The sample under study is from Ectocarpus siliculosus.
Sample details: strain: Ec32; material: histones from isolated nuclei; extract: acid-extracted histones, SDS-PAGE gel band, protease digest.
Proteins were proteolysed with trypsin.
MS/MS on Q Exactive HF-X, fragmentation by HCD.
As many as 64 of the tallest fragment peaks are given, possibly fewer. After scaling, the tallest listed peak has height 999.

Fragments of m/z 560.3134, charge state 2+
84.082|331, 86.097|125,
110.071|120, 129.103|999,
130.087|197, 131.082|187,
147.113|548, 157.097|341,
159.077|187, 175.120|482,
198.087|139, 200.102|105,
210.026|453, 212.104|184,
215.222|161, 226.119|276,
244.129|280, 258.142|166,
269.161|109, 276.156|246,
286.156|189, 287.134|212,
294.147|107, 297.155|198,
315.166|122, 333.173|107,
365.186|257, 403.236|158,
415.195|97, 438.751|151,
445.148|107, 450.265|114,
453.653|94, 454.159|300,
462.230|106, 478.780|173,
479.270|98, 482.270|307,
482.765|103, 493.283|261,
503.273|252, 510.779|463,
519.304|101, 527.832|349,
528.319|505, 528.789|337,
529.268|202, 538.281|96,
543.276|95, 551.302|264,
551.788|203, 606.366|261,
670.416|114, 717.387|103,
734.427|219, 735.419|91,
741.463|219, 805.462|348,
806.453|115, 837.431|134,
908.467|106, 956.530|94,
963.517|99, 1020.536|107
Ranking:
- VGSAAQIKAM[Oxidation]K - very strong, 99%
Chemical formula: C47H86N14O15S | Calculated monoisotopic mass: 1118.6118 Da | Precursor error: +0.4 ppm | Matched intensity: 55% | Backbone bonds with an ion: 10 of 10 | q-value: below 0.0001 | Source protein: ATP synthase subunit alpha, chloroplastic (atpA, D1J797) | Protein positions: 365-375 | Taxon: Ectocarpus siliculosus | Precursor neutral mass: 1118.612 Da
Annotation:
ion	m/z
K-NH3 immonium	84.082
L/I immonium	86.097
a2	129.103
y1-NH3	130.087
internal SA-CO	131.082
y1	147.113
b2	157.097
internal SA	159.077
internal AQ	200.102
b3-H2O	226.119
b3	244.129
internal GSAA	287.134
y2	294.147
b4-H2O	297.155
b4	315.166
y3	365.186
y7^2	403.236
y8^2	438.751
y10-CH4SO^2	478.780
y9^2	482.270
y4	493.283
y10^2	510.779
prec-H2O^2	551.302
y5	606.366
y6-NH3	717.387
y6	734.427
y7-CH4SO	741.463
y7	805.462
y9	963.517
y10	1020.536